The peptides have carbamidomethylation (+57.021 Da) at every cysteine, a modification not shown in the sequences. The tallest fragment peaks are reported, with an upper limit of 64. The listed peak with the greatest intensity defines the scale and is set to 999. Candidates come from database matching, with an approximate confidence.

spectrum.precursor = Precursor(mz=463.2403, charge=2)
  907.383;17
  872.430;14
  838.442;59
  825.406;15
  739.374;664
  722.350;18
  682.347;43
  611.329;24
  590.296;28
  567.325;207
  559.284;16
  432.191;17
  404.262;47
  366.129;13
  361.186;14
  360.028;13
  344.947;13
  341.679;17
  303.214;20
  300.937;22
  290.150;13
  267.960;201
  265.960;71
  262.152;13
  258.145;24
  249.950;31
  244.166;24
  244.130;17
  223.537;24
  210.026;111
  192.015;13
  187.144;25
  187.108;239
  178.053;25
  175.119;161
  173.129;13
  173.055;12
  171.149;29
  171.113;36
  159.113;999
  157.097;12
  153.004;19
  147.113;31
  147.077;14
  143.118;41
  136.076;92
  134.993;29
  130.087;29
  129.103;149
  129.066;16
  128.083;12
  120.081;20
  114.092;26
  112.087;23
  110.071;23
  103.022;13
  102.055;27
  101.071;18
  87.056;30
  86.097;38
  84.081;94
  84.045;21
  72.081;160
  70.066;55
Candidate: SVGDYTKR
Est. probability: 99%
Not ruled out: none in contention
Modified residues: none
Theoretical neutral mass: 924.4665 Da
Matched intensity: 70%
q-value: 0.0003
Organism: Saccharomyces cerevisiae
Matched peaks: y1 (175.119), y2 (303.214), y3 (404.262), y4 (567.325), y5 (682.347), y5^2+ (341.679), y6 (739.374), y7 (838.442), b2 (187.108), b3 (244.130), y6-NH3 (722.350), y6-H2O^2+ (361.186), a2 (159.113), VG-CO internal (129.103), VG internal (157.097), GD internal (173.055), Imm-V (72.081), Imm-K-NH3 (84.081), Imm-R-NH3 (112.087), Imm-Y (136.076)

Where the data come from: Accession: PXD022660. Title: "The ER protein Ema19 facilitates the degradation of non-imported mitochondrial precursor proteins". Species in the dataset: Chlamydomonas reinhardtii and Saccharomyces cerevisiae. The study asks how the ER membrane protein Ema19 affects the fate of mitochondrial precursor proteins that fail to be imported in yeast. Sample details: material: cell lysate; medium: full medium with 2% glucose; extract: GFP-Trap co-immunoprecipitation, on-bead tryptic digest. Protein digestion was performed with trypsin. Acquisition was done on Q Exactive HF. Fragments with a clear isotope pattern were recalculated as singly charged ions.